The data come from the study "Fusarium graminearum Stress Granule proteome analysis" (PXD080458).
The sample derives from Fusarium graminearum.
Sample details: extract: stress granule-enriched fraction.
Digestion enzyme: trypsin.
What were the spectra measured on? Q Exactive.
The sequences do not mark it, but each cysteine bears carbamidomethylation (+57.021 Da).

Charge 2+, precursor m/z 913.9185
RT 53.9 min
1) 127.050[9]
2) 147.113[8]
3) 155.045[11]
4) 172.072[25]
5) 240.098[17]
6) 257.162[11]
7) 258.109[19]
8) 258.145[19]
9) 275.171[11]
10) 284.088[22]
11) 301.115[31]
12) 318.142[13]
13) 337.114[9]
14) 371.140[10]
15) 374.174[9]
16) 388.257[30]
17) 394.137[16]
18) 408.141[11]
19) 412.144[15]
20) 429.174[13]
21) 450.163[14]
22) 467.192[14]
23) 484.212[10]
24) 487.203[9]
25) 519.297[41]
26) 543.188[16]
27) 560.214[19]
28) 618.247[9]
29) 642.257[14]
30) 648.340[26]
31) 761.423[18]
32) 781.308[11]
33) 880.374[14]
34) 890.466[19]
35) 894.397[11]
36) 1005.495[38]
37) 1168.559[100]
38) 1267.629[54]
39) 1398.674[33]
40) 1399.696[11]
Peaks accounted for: y9 1168.559, y10 1267.629, y4 519.297, y8 1005.495, y11 1398.674, b3 301.115, y3 388.257, y5 648.340, b2 172.072, b3-NH3 284.088, internal-EQ 258.109, y7 890.466, y2-NH3 258.145, b5 560.214, y6 761.423, internal-EQ-H2O 240.098, b5-NH3 543.188, b4-NH3 412.144, b6-NH3 642.257, b4 429.174, y2 275.171, b2-NH3 155.045, internal-YDE 408.141, y2-H2O 257.162, internal-DELE 487.203, internal-LEM 374.174, y1 147.113
Peptide: GNEQMVYDELEMLQK - confident, 99%
Mods: none; Mass error: -0.1 ppm; Share of listed intensity explained: 81%; Cleavages seen: 13 of 14; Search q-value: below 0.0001; From protein: calcium/calmodulin-dependent protein kinase (FUG_LOCUS477335, A0A4E9EI19); Neutral mass: 1825.822 Da